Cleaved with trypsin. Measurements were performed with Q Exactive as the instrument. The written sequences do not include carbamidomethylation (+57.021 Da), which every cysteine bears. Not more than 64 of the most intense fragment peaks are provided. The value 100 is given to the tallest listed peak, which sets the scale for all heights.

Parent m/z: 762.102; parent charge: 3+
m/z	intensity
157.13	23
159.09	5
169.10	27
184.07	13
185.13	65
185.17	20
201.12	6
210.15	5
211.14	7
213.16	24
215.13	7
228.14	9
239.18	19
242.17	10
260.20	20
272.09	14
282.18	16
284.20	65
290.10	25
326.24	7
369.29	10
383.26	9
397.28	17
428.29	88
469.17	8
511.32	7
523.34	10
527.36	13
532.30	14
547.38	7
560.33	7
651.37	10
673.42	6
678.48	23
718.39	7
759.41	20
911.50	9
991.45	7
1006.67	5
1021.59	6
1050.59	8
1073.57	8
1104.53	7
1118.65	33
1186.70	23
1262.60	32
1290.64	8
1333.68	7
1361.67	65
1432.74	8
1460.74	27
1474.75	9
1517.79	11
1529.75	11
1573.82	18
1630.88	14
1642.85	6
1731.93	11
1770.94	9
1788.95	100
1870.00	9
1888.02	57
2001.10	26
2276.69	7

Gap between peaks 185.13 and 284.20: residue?
The gap amounts to 99.07; the matching residue is valine (V) at residue mass 99.07.

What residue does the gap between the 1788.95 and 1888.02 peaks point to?
The residue mass of valine (V) is 99.07, which matches the gap of 99.07.

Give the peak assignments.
{"260.20": "y2", "428.29": "y4", "527.36": "y5", "1186.70": "y10", "651.37": "y11++", "1517.79": "y13", "759.41": "y13++", "1630.88": "y14", "1731.93": "y15", "1788.95": "y16", "1888.02": "y17", "2001.10": "y18", "1050.59": "y19++", "185.13": "b2", "284.20": "b3", "397.28": "b4", "1770.94": "y16-H2O", "1870.00": "y17-H2O", "157.13": "a2", "369.29": "a4", "169.10": "int. PA", "185.17": "int. VL-CO", "213.16": "int. VL", "282.18": "int. PAL", "383.26": "int. AVLV"}

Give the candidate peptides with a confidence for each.
IAVLVGTITDDVRQFEVPALK 99%

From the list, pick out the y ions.
y2, y4, y5, y10, y11, y13, y14, y15, y16, y17, y18 and y19.